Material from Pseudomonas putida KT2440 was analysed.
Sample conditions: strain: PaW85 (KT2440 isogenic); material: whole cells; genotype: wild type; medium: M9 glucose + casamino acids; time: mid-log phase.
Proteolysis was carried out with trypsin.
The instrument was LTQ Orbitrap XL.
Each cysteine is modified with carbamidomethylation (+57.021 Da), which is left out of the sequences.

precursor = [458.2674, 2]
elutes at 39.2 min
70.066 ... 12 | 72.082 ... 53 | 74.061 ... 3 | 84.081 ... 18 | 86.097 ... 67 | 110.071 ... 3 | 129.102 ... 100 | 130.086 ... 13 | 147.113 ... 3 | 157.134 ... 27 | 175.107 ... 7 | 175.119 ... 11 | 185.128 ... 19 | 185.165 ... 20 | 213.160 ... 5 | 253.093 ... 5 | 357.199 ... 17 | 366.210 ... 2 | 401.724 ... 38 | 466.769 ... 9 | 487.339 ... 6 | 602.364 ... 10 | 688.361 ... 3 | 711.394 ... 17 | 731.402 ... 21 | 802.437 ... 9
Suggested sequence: LAEDKLAR, probability 99%
Modifications: none | Elemental formula: C39H70N12O13 | Cleavages seen: 5 of 7 | Protein's organism: Pseudomonas putida | Measured neutral mass: 914.520 Da
Peak annotations: {"immonium K-17": 84.08, "immonium L/I": 86.10, "a2": 157.13, "y1": 175.12, "b2": 185.13, "y6-18(2+)": 357.20, "y6(2+)": 366.21, "y7(2+)": 401.72, "y4": 487.34, "y5": 602.36, "y6": 731.40, "y7": 802.44}